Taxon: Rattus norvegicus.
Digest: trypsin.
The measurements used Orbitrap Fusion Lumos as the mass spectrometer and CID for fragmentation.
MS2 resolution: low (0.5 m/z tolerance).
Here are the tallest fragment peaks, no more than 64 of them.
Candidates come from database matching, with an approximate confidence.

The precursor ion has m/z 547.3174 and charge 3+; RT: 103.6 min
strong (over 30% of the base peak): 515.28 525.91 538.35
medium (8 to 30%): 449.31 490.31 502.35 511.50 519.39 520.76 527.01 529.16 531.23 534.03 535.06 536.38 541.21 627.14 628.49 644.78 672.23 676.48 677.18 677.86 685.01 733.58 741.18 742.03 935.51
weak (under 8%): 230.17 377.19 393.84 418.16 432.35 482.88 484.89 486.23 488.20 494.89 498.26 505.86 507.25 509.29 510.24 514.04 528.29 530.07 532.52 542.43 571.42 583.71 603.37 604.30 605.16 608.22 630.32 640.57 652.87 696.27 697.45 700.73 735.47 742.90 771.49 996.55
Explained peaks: 484.89 b(7) 2+; 498.26 y(4); 502.35 a(3); 519.39 b(8)-H2O 2+; 528.29 b(8) 2+; 541.21 prec-H2O 3+; 627.14 b(4)-NH3; 628.49 b(10) 2+; 672.23 y(6); 677.86 y(12) 2+; 685.01 b(11) 2+; 733.58 b(12) 2+; 741.18 b(5); 771.49 y(7); 996.55 y(9)
Sequences that fit:
1. (tmt)-GSRNPQVSSLLPR [very strong, 99%]
Modified residues: a TMT 6/10/11-plex tag on the N-terminus | Precursor error: -3.9 ppm | Matched intensity: 23% | Cleavages seen: 10 of 12 | Protein: Metalloreductase STEAP4 (Steap4, Q4V8K1) | Protein positions: 48-60 | Organism: Rattus norvegicus | Termini: one end was not made by the enzyme